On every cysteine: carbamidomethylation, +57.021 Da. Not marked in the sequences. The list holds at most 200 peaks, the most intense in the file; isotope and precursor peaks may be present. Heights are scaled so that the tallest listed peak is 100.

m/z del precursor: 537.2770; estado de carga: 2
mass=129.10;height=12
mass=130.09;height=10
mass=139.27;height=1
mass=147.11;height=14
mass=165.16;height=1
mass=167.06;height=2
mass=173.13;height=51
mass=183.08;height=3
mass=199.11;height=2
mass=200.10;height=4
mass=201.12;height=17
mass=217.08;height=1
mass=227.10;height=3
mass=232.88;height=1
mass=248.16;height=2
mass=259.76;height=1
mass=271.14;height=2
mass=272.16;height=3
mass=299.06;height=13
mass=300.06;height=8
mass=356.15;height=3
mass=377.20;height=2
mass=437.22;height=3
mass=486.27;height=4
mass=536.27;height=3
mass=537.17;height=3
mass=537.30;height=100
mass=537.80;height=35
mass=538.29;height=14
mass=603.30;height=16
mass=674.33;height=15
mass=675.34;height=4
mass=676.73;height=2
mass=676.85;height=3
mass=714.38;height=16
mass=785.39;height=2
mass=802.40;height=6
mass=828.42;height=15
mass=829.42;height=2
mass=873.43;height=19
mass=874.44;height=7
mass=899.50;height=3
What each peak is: 147.11: y1 +K | 248.16: y2 +T | 377.20: y3 +E | 603.30: y5 +PE | 674.33: y6 +A | 802.40: y7 +Q | 873.43: y8 +A | 437.22: y8²⁺ | 201.12: b2 +SI | 272.16: b3 +A | 129.10: y1-H2O | 130.09: y1-NH3 | 173.13: a2 | 199.11: internal PE-CO | 200.10: internal AQ | 227.10: internal PE | 271.14: internal AQA | 356.15: internal PEE | 874.44: y8 iso1
ID: SIAQAPEETK [0.99]
Modifications: none | Elemental formula: C45H76N12O18 | Calculated monoisotopic mass: 1072.5401 Da | Mass error: -0.6 ppm | Explained intensity: 45% | Bonds covered: 7 of 9 | Protein: Major vault protein beta (mvpB, P54659) | Residues: 795-804 | Observed mass: 1072.539 Da | Order not fixed by the main ion series: S1-I2, P6-E7

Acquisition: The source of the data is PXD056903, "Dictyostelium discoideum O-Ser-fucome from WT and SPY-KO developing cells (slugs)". The sample under study is from Dictyostelium discoideum. Protease for the digest: trypsin. Measured on Q Exactive Plus (HCD).